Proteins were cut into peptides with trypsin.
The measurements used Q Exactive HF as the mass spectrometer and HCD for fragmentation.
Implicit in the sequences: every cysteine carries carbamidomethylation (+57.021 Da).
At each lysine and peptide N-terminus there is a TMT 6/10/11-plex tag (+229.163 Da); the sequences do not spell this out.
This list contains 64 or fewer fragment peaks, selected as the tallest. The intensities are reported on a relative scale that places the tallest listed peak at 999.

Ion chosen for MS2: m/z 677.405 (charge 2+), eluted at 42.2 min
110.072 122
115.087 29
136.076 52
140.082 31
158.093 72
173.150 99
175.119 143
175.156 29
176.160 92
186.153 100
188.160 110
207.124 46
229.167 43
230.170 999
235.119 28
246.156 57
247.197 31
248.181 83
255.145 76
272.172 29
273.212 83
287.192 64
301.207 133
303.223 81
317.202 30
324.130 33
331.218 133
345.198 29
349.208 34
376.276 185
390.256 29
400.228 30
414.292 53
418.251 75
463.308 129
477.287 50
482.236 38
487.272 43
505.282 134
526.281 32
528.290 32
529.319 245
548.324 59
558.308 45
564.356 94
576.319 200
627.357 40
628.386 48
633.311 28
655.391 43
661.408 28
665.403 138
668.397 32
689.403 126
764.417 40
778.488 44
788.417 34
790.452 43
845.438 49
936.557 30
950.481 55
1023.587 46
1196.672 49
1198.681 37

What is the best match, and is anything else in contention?
  TSSALTTSK | 99%

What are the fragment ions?
230.170 is intact tag, 303.223 is a1, 331.218 is b1, 376.276 is y1, 390.256 is a2, 418.251 is b2, 463.308 is y2, 477.287 is a3, 487.272 is b3-H2O, 505.282 is b3, 548.324 is a4, 558.308 is b4-H2O, 564.356 is y3, 576.319 is b4, 661.408 is a5, 665.403 is y4, 668.397 is precursor-H2O^2+, 689.403 is b5, 778.488 is y5, 790.452 is b6, 936.557 is y7, 1023.587 is y8

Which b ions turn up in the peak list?
b1, b2, b3, b4, b5 and b6.

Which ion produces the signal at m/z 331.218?
m/z 331.218 is b1: the first residue (T), charge 1+.